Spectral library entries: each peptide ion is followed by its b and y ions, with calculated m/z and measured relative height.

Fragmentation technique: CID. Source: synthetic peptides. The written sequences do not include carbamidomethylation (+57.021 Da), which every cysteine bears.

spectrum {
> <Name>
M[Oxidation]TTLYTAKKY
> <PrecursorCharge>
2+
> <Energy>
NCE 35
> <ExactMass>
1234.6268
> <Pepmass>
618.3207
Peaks
182.081 (rel. int. 86)(y1) 249.090 (rel. int. 344)(b2) 310.176 (rel. int. 516)(y2) 350.138 (rel. int. 86)(b3) 438.271 (rel. int. 290)(y3) 443.755 (rel. int. 43)(y7^2+) 463.222 (rel. int. 150)(b4) 494.279 (rel. int. 118)(y8^2+)
509.308 (rel. int. 419)(y4) 527.784 (rel. int. 999)(b9^2+) 544.803 (rel. int. 97)(y9^2+) 626.285 (rel. int. 64)(b5) 727.333 (rel. int. 64)(b6) 773.419 (rel. int. 784)(y6) 798.370 (rel. int. 75)(b7) 886.503 (rel. int. 333)(y7)
926.465 (rel. int. 183)(b8) 987.551 (rel. int. 505)(y8) 1054.560 (rel. int. 107)(b9) 1088.599 (rel. int. 43)(y9)
}

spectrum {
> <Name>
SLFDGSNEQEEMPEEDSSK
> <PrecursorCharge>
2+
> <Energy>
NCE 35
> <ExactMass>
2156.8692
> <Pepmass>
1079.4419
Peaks
436.204 (rel. int. 30)(y4) 463.219 (rel. int. 20)(b4) 565.246 (rel. int. 40)(y5) 694.289 (rel. int. 20)(y6) 721.315 (rel. int. 10)(b7) 791.342 (rel. int. 999)(y7) 848.336 (rel. int. 30)(y15^2+) 850.358 (rel. int. 30)(b8)
905.850 (rel. int. 40)(y16^2+) 922.382 (rel. int. 310)(y8) 978.416 (rel. int. 40)(b9) 979.384 (rel. int. 150)(y17^2+) 1035.926 (rel. int. 20)(y18^2+) 1051.425 (rel. int. 140)(y9) 1107.459 (rel. int. 40)(b10) 1180.467 (rel. int. 130)(y10)
1236.501 (rel. int. 130)(b11) 1308.526 (rel. int. 100)(y11) 1367.542 (rel. int. 330)(b12) 1437.569 (rel. int. 60)(y12) 1551.612 (rel. int. 60)(y13) 1593.637 (rel. int. 20)(b14) 1638.644 (rel. int. 20)(y14) 1695.665 (rel. int. 50)(y15)
1722.680 (rel. int. 30)(b15) 1810.692 (rel. int. 20)(y16) 1837.707 (rel. int. 20)(b16)
}

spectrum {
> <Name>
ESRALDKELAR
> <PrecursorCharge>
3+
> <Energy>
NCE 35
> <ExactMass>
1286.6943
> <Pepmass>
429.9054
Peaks
175.119 (rel. int. 180)(y1) 244.645 (rel. int. 60)(y4^2+) 246.156 (rel. int. 200)(y2) 308.692 (rel. int. 509)(y5^2+) 359.240 (rel. int. 699)(y3) 366.206 (rel. int. 90)(y6^2+) 373.183 (rel. int. 30)(b3) 400.717 (rel. int. 80)(b7^2+)
444.220 (rel. int. 20)(b4) 458.267 (rel. int. 30)(y8^2+) 465.238 (rel. int. 280)(b8^2+) 488.283 (rel. int. 999)(y4) 521.780 (rel. int. 60)(b9^2+) 536.317 (rel. int. 20)(y9^2+) 557.304 (rel. int. 160)(b5) 579.833 (rel. int. 40)(y10^2+)
616.378 (rel. int. 70)(y5) 672.331 (rel. int. 480)(b6) 731.405 (rel. int. 30)(y6) 800.426 (rel. int. 90)(b7)
}

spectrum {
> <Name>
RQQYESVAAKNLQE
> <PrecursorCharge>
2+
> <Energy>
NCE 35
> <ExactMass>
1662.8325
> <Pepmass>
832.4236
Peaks
276.119 (rel. int. 60)(y2) 285.167 (rel. int. 30)(b2) 387.211 (rel. int. 20)(y7^2+) 389.203 (rel. int. 30)(y3) 413.226 (rel. int. 50)(b3) 446.220 (rel. int. 20)(b7^2+) 481.738 (rel. int. 60)(b8^2+) 503.246 (rel. int. 90)(y4)
517.257 (rel. int. 30)(b9^2+) 544.783 (rel. int. 20)(y10^2+) 576.289 (rel. int. 70)(b4) 581.304 (rel. int. 60)(b10^2+) 626.314 (rel. int. 130)(y11^2+) 631.341 (rel. int. 310)(y5) 638.326 (rel. int. 360)(b11^2+) 690.344 (rel. int. 30)(y12^2+)
694.868 (rel. int. 400)(b12^2+) 702.378 (rel. int. 250)(y6) 705.331 (rel. int. 370)(b5) 754.373 (rel. int. 20)(y13^2+) 758.897 (rel. int. 619)(b13^2+) 773.415 (rel. int. 310)(y7) 792.363 (rel. int. 180)(b6) 872.484 (rel. int. 50)(y8)
891.432 (rel. int. 689)(b7) 959.516 (rel. int. 130)(y9) 962.469 (rel. int. 759)(b8) 1033.506 (rel. int. 999)(b9) 1088.558 (rel. int. 30)(y10) 1161.601 (rel. int. 669)(b10) 1251.622 (rel. int. 20)(y11) 1275.644 (rel. int. 130)(b11)
1379.680 (rel. int. 10)(y12) 1388.728 (rel. int. 130)(b12)
}

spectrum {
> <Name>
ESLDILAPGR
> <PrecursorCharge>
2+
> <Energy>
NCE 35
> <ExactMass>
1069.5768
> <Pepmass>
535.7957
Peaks
175.119 (rel. int. 20)(y1) 217.082 (rel. int. 10)(b2) 329.193 (rel. int. 879)(y3) 330.166 (rel. int. 120)(b3) 400.230 (rel. int. 999)(y4) 427.758 (rel. int. 60)(y8^2+) 445.193 (rel. int. 70)(b4) 513.314 (rel. int. 889)(y5)
558.277 (rel. int. 220)(b5) 626.398 (rel. int. 140)(y6) 671.361 (rel. int. 290)(b6) 741.425 (rel. int. 120)(y7) 742.398 (rel. int. 280)(b7) 854.509 (rel. int. 40)(y8)
}

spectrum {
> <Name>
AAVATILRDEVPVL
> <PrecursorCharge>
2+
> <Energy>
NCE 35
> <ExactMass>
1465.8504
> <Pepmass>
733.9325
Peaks
328.223 (rel. int. 380)(y3) 427.292 (rel. int. 50)(y4) 520.790 (rel. int. 10)(b10^2+) 527.319 (rel. int. 10)(b6) 570.325 (rel. int. 40)(b11^2+) 618.851 (rel. int. 110)(b12^2+) 640.403 (rel. int. 20)(b7) 668.385 (rel. int. 90)(b13^2+)
671.361 (rel. int. 20)(y6) 698.414 (rel. int. 10)(y13^2+) 796.504 (rel. int. 20)(b8) 827.462 (rel. int. 30)(y7) 940.546 (rel. int. 40)(y8) 1040.573 (rel. int. 100)(b10) 1139.642 (rel. int. 999)(b11)
}

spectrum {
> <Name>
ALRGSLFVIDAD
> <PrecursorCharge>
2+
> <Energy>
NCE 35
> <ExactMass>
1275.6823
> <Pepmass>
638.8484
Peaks
205.082 (rel. int. 50)(y2) 299.687 (rel. int. 50)(b6^2+) 320.109 (rel. int. 150)(y3) 341.230 (rel. int. 20)(b3) 422.756 (rel. int. 120)(b8^2+) 433.193 (rel. int. 220)(y4) 479.298 (rel. int. 150)(b9^2+) 485.283 (rel. int. 20)(b5)
532.261 (rel. int. 110)(y5) 536.811 (rel. int. 529)(b10^2+) 546.788 (rel. int. 20)(y10^2+) 572.330 (rel. int. 999)(b11^2+) 598.367 (rel. int. 100)(b6) 603.330 (rel. int. 10)(y11^2+) 679.330 (rel. int. 70)(y6) 745.436 (rel. int. 190)(b7)
792.414 (rel. int. 10)(y7) 844.504 (rel. int. 599)(b8) 936.467 (rel. int. 10)(y9) 957.588 (rel. int. 589)(b9) 1072.615 (rel. int. 140)(b10)
}

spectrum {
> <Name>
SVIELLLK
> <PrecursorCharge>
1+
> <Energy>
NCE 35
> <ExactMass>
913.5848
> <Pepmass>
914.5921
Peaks
300.192 (rel. int. 60)(b3) 373.281 (rel. int. 240)(y3) 429.234 (rel. int. 360)(b4) 486.365 (rel. int. 340)(y4) 542.318 (rel. int. 939)(b5) 615.408 (rel. int. 220)(y5) 655.403 (rel. int. 999)(b6) 728.492 (rel. int. 220)(y6)
768.487 (rel. int. 220)(b7)
}

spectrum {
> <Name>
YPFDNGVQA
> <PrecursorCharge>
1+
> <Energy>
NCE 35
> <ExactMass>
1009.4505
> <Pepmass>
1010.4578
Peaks
317.182 (rel. int. 10)(y3) 408.192 (rel. int. 90)(b3) 488.246 (rel. int. 160)(y5) 523.219 (rel. int. 500)(b4) 603.273 (rel. int. 110)(y6) 637.262 (rel. int. 260)(b5) 694.283 (rel. int. 120)(b6) 750.342 (rel. int. 210)(y7)
793.352 (rel. int. 519)(b7) 847.394 (rel. int. 240)(y8) 921.410 (rel. int. 999)(b8)
}

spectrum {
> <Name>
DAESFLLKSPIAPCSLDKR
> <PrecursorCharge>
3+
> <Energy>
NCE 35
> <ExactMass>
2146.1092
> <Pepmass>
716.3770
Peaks
303.214 (rel. int. 610)(y2) 309.682 (rel. int. 11)(y5^2+) 316.114 (rel. int. 53)(b3) 389.697 (rel. int. 32)(y6^2+) 403.146 (rel. int. 84)(b4) 418.241 (rel. int. 63)(y3) 438.224 (rel. int. 810)(y7^2+) 473.742 (rel. int. 315)(y8^2+)
496.258 (rel. int. 11)(b9^2+) 530.284 (rel. int. 95)(y9^2+) 531.325 (rel. int. 42)(y4) 544.785 (rel. int. 126)(b10^2+) 550.214 (rel. int. 63)(b5) 578.811 (rel. int. 84)(y10^2+) 601.327 (rel. int. 105)(b11^2+) 618.357 (rel. int. 158)(y5)
622.327 (rel. int. 505)(y11^2+) 636.845 (rel. int. 116)(b12^2+) 663.298 (rel. int. 168)(b6) 685.372 (rel. int. 95)(b13^2+) 686.374 (rel. int. 558)(y12^2+) 742.916 (rel. int. 452)(y13^2+) 776.383 (rel. int. 231)(b7) 778.388 (rel. int. 221)(y6)
799.458 (rel. int. 452)(y14^2+) 865.445 (rel. int. 21)(b16^2+) 872.993 (rel. int. 273)(y15^2+) 875.440 (rel. int. 999)(y7) 904.477 (rel. int. 210)(b8) 916.509 (rel. int. 431)(y16^2+) 922.959 (rel. int. 105)(b17^2+) 946.477 (rel. int. 189)(y8)
981.030 (rel. int. 189)(y17^2+) 987.006 (rel. int. 32)(b18^2+) 991.509 (rel. int. 179)(b9) 1016.548 (rel. int. 11)(y18^2+) 1059.562 (rel. int. 32)(y9) 1088.562 (rel. int. 53)(b10) 1156.614 (rel. int. 84)(y10) 1201.646 (rel. int. 147)(b11)
1243.646 (rel. int. 74)(y11) 1272.683 (rel. int. 368)(b12)
}

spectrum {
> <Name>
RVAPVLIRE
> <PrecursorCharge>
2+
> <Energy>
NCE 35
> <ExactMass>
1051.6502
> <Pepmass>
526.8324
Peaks
212.637 (rel. int. 10)(b4^2+) 256.177 (rel. int. 20)(b2) 304.162 (rel. int. 50)(y2) 318.713 (rel. int. 10)(b6^2+) 327.214 (rel. int. 70)(b3) 363.729 (rel. int. 30)(y6^2+) 375.255 (rel. int. 20)(b7^2+) 399.248 (rel. int. 20)(y7^2+)
417.246 (rel. int. 60)(y3) 424.267 (rel. int. 30)(b4) 448.782 (rel. int. 10)(y8^2+) 453.306 (rel. int. 999)(b8^2+) 530.330 (rel. int. 20)(y4) 629.398 (rel. int. 30)(y5) 636.419 (rel. int. 509)(b6) 726.451 (rel. int. 230)(y6)
749.503 (rel. int. 330)(b7) 797.488 (rel. int. 250)(y7) 896.556 (rel. int. 270)(y8)
}

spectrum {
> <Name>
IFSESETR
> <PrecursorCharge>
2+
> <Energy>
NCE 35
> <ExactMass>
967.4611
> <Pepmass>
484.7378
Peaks
175.119 (rel. int. 90)(y1) 261.160 (rel. int. 340)(b2) 276.167 (rel. int. 50)(y2) 348.192 (rel. int. 40)(b3) 405.209 (rel. int. 40)(y3) 428.196 (rel. int. 30)(y7^2+) 492.241 (rel. int. 80)(y4) 621.284 (rel. int. 60)(y5)
693.309 (rel. int. 10)(b6) 708.316 (rel. int. 999)(y6) 855.384 (rel. int. 70)(y7)
}

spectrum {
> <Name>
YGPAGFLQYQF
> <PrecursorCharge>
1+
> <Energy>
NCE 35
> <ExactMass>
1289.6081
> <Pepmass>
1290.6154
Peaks
446.203 (rel. int. 20)(b5) 457.208 (rel. int. 40)(y3) 585.267 (rel. int. 40)(y4) 593.272 (rel. int. 130)(b6) 698.351 (rel. int. 90)(y5) 706.356 (rel. int. 290)(b7) 834.414 (rel. int. 519)(b8) 845.419 (rel. int. 40)(y6)
902.441 (rel. int. 100)(y7) 973.478 (rel. int. 20)(y8) 997.478 (rel. int. 899)(b9) 1070.531 (rel. int. 789)(y9) 1125.536 (rel. int. 999)(b10) 1127.552 (rel. int. 100)(y10)
}

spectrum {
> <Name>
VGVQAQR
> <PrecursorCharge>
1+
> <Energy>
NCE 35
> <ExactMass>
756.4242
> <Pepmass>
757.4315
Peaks
256.166 (rel. int. 209)(b3) 303.178 (rel. int. 241)(y2) 374.215 (rel. int. 351)(y3) 384.224 (rel. int. 845)(b4) 455.261 (rel. int. 999)(b5) 502.273 (rel. int. 241)(y4) 583.320 (rel. int. 889)(b6) 601.342 (rel. int. 516)(y5)
658.363 (rel. int. 230)(y6)
}